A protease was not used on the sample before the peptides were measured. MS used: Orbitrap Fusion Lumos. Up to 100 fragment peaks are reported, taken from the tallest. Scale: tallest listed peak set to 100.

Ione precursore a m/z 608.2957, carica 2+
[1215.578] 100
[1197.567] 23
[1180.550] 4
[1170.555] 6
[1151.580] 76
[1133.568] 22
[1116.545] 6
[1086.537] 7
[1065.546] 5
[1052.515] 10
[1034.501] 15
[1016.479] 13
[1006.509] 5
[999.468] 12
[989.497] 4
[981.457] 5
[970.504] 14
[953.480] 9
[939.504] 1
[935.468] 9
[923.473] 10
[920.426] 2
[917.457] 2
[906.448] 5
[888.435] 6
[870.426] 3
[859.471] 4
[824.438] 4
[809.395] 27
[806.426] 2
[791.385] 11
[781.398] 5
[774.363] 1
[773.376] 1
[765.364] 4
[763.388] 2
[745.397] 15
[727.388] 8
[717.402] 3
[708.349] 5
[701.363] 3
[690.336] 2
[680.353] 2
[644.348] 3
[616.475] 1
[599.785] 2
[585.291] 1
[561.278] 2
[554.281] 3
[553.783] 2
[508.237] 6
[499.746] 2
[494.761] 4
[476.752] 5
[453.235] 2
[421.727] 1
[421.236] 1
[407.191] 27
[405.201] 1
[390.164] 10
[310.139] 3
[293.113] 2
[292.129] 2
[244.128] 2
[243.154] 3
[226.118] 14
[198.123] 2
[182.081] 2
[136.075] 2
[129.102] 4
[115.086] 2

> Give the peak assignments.
182.081: y1 +Y, 310.139: y2 +Q, 407.191: y3 +P, 508.237: y4 +T, 939.504: y7 +RKF, 1086.537: y8 +M[Oxidation], 561.278: b4, 708.349: b5 +F, 809.395: b6 +T, 405.201: b6^2, 906.448: b7 +P, 1034.501: b8 +Q, 292.129: y2-H2O, 293.113: y2-NH3, 390.164: y3-NH3, 644.348: b5-CH4SO, 690.336: b5-H2O, 745.397: b6-CH4SO, 791.385: b6-H2O, 888.435: b7-H2O, 970.504: b8-CH4SO, 680.353: a5, 781.398: a6, 1006.509: a8, 599.785: precursor-NH3^2, 1215.578: precursor, 136.075: Imm-Y

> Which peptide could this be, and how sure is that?
EM[Oxidation]RKFTPQY - almost certain, 99%

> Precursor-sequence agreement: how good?
The calculated m/z comes out at 608.2950, for an error of +1.2 ppm.

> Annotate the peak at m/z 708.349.
That's b5 at m/z 708.349, in other words the first 5 residues (EMRKF), charge 1+.